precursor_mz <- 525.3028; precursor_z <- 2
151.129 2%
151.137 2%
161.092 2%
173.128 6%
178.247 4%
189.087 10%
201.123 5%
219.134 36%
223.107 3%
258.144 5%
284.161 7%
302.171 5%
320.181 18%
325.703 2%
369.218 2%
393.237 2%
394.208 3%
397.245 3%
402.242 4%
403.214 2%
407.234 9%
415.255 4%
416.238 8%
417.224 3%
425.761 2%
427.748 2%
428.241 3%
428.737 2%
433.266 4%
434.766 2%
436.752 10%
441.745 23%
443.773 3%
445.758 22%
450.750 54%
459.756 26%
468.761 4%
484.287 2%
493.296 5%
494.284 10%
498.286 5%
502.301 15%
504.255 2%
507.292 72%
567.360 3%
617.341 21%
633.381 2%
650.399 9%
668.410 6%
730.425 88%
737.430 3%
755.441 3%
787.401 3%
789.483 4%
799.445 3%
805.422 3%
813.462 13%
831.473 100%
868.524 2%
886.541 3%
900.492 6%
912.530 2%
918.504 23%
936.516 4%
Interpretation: YPRSILTSL
Conf.: firm
Lower-ranked matches: nothing close
Modified residues: none; Molecular formula: C48H80N12O14; Calculated monoisotopic mass: 1048.5917 Da; Precursor mass error: -0.6 ppm; Intensity explained: 65%; Bond coverage: 8 of 8
Peak identities: y2 at 219.134; y3 at 320.181; y4 at 433.266; y6 at 633.381; y7 at 789.483; y8 at 886.541; y8^2 at 443.773; b3 at 417.224; b4 at 504.255; b5 at 617.341; b6 at 730.425; b7 at 831.473; b7^2 at 416.238; b8 at 918.504; b8^2 at 459.756; y2-H2O at 201.123; y3-H2O at 302.171; y4-H2O at 415.255; y8-H2O at 868.524; y8-H2O^2 at 434.766; b7-H2O at 813.462; b7-H2O^2 at 407.234; b8-H2O at 900.492; b8-H2O^2 at 450.750; int(TS-CO) at 161.092; int(TS) at 189.087; int(PRSIL) at 567.360; int(PRSILT) at 668.410

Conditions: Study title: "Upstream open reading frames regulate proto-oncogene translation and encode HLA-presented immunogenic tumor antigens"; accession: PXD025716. Sample from Homo sapiens. Sample conditions: material: CD34-enriched hematopoietic progenitor cells from mobilized blood; clinical group: benign (no hematological malignancy); extract: HLA class I peptides (W6/32 immunoaffinity); method: nano-LC-MS/MS, Orbitrap Fusion Lumos, CID, positive. Measurement was carried out with no protease digestion. Method used for fragmentation: CID.